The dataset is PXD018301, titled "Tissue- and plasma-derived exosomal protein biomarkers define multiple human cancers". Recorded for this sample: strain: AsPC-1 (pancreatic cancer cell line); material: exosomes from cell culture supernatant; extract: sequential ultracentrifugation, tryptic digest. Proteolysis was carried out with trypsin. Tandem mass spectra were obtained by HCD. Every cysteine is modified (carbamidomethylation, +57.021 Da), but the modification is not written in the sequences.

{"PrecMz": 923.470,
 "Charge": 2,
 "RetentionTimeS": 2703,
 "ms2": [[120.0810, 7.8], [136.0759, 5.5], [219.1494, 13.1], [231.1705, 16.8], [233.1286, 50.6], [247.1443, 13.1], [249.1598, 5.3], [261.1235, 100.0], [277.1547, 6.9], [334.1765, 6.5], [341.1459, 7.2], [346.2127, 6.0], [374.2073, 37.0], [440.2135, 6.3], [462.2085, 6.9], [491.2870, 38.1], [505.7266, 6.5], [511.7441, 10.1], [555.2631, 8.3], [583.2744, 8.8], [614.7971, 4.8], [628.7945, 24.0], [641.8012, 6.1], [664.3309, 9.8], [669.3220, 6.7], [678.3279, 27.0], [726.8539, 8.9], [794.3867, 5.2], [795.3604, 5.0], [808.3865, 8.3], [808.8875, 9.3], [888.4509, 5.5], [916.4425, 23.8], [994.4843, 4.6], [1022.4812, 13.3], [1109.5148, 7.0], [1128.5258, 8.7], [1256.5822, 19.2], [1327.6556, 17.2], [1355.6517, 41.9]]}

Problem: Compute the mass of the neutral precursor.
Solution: First m/z − 1.00728, then × 2: 1844.925 Da.

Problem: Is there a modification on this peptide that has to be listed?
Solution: No, there is none to report.

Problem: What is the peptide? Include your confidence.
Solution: VFSPGPHGHPDQVPYIV - 0.99

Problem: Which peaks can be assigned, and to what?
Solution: 261.1235 internal-PY; 233.1286 internal-PY-CO; 1355.6517 b13; 491.2870 y4; 374.2073 internal-PYI; 678.3279 b13 2+; 628.7945 b12 2+; 916.4425 b9; 1256.5822 b12; 1327.6556 a13; 231.1705 y2; 219.1494 a2; 247.1443 b2; 808.8875 b15 2+ iso1; 726.8539 b14 2+; 583.2744 internal-PGPHGH; 1128.5258 b11; 808.3865 b15 2+; 120.0810 F immonium; 341.1459 internal-PDQ; 277.1547 internal-YI; 669.3220 b13-H2O 2+; 334.1765 b3; 440.2135 internal-PDQV; 888.4509 a9; 136.0759 Y immonium; 249.1598 internal-YI-CO